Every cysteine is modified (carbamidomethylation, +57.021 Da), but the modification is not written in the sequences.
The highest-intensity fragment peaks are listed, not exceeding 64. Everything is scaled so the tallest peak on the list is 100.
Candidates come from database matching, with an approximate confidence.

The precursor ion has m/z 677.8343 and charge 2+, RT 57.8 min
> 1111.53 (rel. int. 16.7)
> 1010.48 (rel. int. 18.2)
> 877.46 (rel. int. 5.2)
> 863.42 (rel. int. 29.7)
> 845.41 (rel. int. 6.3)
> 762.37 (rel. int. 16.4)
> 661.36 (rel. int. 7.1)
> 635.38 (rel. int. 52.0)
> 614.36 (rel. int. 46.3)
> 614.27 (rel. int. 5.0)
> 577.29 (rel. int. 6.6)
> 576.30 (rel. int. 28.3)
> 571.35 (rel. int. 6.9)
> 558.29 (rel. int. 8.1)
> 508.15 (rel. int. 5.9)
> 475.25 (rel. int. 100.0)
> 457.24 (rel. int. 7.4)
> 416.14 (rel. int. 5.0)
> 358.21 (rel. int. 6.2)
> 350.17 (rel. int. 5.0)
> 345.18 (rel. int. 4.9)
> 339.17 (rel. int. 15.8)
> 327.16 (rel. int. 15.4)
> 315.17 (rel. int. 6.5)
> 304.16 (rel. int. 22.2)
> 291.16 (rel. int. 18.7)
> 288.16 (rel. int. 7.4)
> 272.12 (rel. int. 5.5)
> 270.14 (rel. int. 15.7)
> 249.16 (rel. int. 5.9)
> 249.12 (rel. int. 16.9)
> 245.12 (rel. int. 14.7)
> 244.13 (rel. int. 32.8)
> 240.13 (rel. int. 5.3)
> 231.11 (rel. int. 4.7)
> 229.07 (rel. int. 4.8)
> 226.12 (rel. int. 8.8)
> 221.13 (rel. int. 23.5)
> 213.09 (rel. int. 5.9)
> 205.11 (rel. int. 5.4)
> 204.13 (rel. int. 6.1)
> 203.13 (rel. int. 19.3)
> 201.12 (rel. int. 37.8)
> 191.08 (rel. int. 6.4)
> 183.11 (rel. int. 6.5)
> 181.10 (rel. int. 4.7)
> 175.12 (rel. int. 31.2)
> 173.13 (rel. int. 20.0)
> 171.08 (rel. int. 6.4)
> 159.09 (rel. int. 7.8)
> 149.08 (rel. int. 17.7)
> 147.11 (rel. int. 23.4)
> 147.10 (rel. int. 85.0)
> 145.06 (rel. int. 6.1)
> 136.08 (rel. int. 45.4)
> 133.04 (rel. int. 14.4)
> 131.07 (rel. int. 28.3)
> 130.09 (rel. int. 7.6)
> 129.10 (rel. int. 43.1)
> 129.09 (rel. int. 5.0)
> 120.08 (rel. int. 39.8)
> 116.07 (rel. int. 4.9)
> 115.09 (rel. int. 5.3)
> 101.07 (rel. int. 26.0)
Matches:
#1 SGVTFTWTPSSGK	99%
Chemical formula: C61H91N15O20
Theoretical neutral mass: 1353.6565 Da
Mass error: -1.8 ppm
Matched intensity: 40%
Protein's organism: Homo sapiens
Measured neutral mass: 1353.654 Da
Explained peaks:
> 1111.53 (rel. int. 16.7) (y10)
> 1010.48 (rel. int. 18.2) (y9)
> 877.46 (rel. int. 5.2) (unassigned)
> 863.42 (rel. int. 29.7) (y8)
> 845.41 (rel. int. 6.3) (y8-H2O)
> 762.37 (rel. int. 16.4) (y7)
> 661.36 (rel. int. 7.1) (unassigned)
> 635.38 (rel. int. 52.0) (unassigned)
> 614.36 (rel. int. 46.3) (unassigned)
> 614.27 (rel. int. 5.0) (unassigned)
> 577.29 (rel. int. 6.6) (unassigned)
> 576.30 (rel. int. 28.3) (y6)
> 571.35 (rel. int. 6.9) (unassigned)
> 558.29 (rel. int. 8.1) (y6-H2O)
> 508.15 (rel. int. 5.9) (unassigned)
> 475.25 (rel. int. 100.0) (y5)
> 457.24 (rel. int. 7.4) (y5-H2O)
> 416.14 (rel. int. 5.0) (unassigned)
> 358.21 (rel. int. 6.2) (unassigned)
> 350.17 (rel. int. 5.0) (unassigned)
> 345.18 (rel. int. 4.9) (b4)
> 339.17 (rel. int. 15.8) (unassigned)
> 327.16 (rel. int. 15.4) (b4-H2O)
> 315.17 (rel. int. 6.5) (unassigned)
> 304.16 (rel. int. 22.2) (unassigned)
> 291.16 (rel. int. 18.7) (y3)
> 288.16 (rel. int. 7.4) (unassigned)
> 272.12 (rel. int. 5.5) (PSS internal)
> 270.14 (rel. int. 15.7) (unassigned)
> 249.16 (rel. int. 5.9) (unassigned)
> 249.12 (rel. int. 16.9) (unassigned)
> 245.12 (rel. int. 14.7) (unassigned)
> 244.13 (rel. int. 32.8) (b3)
> 240.13 (rel. int. 5.3) (unassigned)
> 231.11 (rel. int. 4.7) (unassigned)
> 229.07 (rel. int. 4.8) (unassigned)
> 226.12 (rel. int. 8.8) (b3-H2O)
> 221.13 (rel. int. 23.5) (unassigned)
> 213.09 (rel. int. 5.9) (unassigned)
> 205.11 (rel. int. 5.4) (unassigned)
> 204.13 (rel. int. 6.1) (y2)
> 203.13 (rel. int. 19.3) (unassigned)
> 201.12 (rel. int. 37.8) (unassigned)
> 191.08 (rel. int. 6.4) (unassigned)
> 183.11 (rel. int. 6.5) (unassigned)
> 181.10 (rel. int. 4.7) (unassigned)
> 175.12 (rel. int. 31.2) (unassigned)
> 173.13 (rel. int. 20.0) (unassigned)
> 171.08 (rel. int. 6.4) (unassigned)
> 159.09 (rel. int. 7.8) (imm(W))
> 149.08 (rel. int. 17.7) (unassigned)
> 147.11 (rel. int. 23.4) (y1)
> 147.10 (rel. int. 85.0) (unassigned)
> 145.06 (rel. int. 6.1) (b2)
> 136.08 (rel. int. 45.4) (unassigned)
> 133.04 (rel. int. 14.4) (unassigned)
> 131.07 (rel. int. 28.3) (unassigned)
> 130.09 (rel. int. 7.6) (y1-NH3)
> 129.10 (rel. int. 43.1) (y1-H2O)
> 129.09 (rel. int. 5.0) (unassigned)
> 120.08 (rel. int. 39.8) (imm(F))
> 116.07 (rel. int. 4.9) (unassigned)
> 115.09 (rel. int. 5.3) (unassigned)
> 101.07 (rel. int. 26.0) (unassigned)

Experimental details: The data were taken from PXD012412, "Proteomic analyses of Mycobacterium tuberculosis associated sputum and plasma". Species listed for the study: Mycobacterium tuberculosis and Homo sapiens. Proteins digested by filter-aided sample preparation (FASP) with trypsin; shotgun LC-MS/MS on an Ultimate 3000 nano-LC coupled to a Q Exactive mass spectrometer, data-dependent acquisition. The peptides result from digestion with trypsin. MS2 spectra: HCD, acquired on Q Exactive.